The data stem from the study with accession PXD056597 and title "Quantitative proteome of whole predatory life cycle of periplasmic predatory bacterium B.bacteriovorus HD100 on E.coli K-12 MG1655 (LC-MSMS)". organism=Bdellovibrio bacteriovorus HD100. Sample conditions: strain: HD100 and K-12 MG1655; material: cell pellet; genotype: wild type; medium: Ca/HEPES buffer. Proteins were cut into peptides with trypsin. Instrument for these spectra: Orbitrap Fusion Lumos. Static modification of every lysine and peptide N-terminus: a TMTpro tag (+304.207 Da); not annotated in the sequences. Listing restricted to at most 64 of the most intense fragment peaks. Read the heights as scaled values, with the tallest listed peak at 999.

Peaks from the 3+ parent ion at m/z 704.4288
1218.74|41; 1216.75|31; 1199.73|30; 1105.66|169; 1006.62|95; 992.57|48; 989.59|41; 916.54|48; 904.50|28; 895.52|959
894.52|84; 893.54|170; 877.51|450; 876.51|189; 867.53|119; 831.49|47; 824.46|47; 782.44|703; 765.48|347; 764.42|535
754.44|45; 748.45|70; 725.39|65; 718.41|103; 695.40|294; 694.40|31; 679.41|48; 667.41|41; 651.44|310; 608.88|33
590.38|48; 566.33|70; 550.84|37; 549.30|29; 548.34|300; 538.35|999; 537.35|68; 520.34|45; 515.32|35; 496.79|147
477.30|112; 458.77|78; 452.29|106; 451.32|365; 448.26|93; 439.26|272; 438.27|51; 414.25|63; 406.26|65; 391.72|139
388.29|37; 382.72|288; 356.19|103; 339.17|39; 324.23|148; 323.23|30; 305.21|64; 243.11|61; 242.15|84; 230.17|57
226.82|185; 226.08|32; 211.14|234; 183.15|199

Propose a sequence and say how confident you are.
TAAFSLPILQNLSK, probability 0.99

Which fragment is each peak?
183.15: internal-LP-CO | 211.14: internal-LP | 242.15: internal-LQ | 243.11: internal-QN | 305.21: cleaved tag | 324.23: internal-LPI | 356.19: internal-LQN | 406.26: b1 | 438.27: y5-H2O^2+ | 451.32: y1 | 452.29: internal-PILQ | 477.30: b2 | 520.34: a3 | 538.35: y2 | 548.34: b3 | 566.33: internal-PILQN | 608.88: y8^2+ | 651.44: y3 | 667.41: a4 | 679.41: internal-PILQNL | 695.40: b4 | 748.45: y4-NH3 | 754.44: a5 | 764.42: b5-H2O | 765.48: y4 | 782.44: b5 | 867.53: a6 | 876.51: y5-NH3 | 877.51: b6-H2O | 893.54: y5 | 895.52: b6 | 989.59: y6-NH3 | 992.57: b7 | 1006.62: y6 | 1105.66: b8 | 1199.73: y8-NH3 | 1216.75: y8 | 1218.74: b9

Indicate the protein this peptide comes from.
DEAD-box ATP-dependent RNA helicase RhpA (rhlE, Q6MR64), residues 55 to 68.